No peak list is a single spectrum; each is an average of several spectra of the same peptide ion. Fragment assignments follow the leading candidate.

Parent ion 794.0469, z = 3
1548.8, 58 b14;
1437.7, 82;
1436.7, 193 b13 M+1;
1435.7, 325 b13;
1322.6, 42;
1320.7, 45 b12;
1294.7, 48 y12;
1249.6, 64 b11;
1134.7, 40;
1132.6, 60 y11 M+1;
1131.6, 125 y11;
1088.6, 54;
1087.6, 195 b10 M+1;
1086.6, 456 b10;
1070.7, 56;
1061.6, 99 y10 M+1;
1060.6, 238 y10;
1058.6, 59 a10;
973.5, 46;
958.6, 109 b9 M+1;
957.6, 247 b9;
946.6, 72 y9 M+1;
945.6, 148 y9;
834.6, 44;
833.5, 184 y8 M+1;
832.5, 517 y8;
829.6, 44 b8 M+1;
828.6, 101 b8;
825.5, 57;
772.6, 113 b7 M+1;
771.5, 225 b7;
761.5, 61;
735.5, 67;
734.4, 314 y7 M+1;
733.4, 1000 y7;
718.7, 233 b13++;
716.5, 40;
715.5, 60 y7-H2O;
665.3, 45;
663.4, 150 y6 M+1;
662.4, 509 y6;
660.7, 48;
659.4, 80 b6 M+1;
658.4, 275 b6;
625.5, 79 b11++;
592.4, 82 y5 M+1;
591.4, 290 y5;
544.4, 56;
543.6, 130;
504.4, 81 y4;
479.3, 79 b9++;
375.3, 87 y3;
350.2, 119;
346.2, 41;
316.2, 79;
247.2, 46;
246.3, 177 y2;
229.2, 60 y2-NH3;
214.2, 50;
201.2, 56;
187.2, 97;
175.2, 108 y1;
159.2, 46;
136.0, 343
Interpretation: IRGTDDIGEEYADLVAASEEAR, confident, 99%
PTMs: none | Calculated monoisotopic mass: 2379.1190 Da | Share of listed intensity explained: 81% | Bonds covered: 16 of 21 | Residues the ladder does not order: I1-D6

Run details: The sample is from Zea mays. Precursors were fragmented using HCD. MS2 resolution: low (0.5 m/z tolerance).